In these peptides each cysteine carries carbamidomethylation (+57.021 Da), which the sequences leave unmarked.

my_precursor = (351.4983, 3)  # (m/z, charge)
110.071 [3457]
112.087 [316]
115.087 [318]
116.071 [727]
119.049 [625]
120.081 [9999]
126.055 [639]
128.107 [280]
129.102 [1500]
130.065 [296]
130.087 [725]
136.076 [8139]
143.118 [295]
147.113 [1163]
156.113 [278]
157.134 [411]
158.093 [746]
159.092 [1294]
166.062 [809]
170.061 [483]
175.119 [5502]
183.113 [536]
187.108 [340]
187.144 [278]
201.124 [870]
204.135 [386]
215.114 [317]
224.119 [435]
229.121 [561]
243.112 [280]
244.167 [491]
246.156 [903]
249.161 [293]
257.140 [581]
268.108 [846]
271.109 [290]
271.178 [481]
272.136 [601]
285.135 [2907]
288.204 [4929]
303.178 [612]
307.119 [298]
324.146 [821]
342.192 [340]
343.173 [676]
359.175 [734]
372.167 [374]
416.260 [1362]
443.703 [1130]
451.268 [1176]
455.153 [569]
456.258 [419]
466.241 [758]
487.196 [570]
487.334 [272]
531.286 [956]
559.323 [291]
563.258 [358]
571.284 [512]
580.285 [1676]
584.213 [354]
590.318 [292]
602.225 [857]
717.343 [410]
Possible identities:
1. FHSDDYIR | high, 99%
Modifications: none | Molecular formula: C47H65N13O15 | Precursor mass error: +0.7 ppm | Share of listed intensity explained: 58% | Backbone bonds with an ion: 6 of 7 | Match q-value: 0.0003 | From protein: Histone deacetylase (A0A8R2ATV6) | Neutral mass: 1051.473 Da
What each peak is: immonium H at 110.071, immonium R-NH3 at 112.087, immonium F at 120.081, immonium Y at 136.076, y1-NH3+ at 158.093, y1+ at 175.119, a2+ at 257.140, y2-NH3+ at 271.178, b2+ at 285.135, y2+ at 288.204, b3+ at 372.167, y3+ at 451.268, internal-HSDD at 455.153, b4+ at 487.196, b5-H2O+ at 584.213, b5+ at 602.225

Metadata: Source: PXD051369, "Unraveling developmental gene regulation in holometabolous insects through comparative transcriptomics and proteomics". Biological source: Bombyx mori. Sample details: material: whole animal; time: pupa, day 3 post-pupation; stage: pupa. Proteolysis: trypsin. Spectra were recorded on Orbitrap Exploris 480 using HCD fragmentation.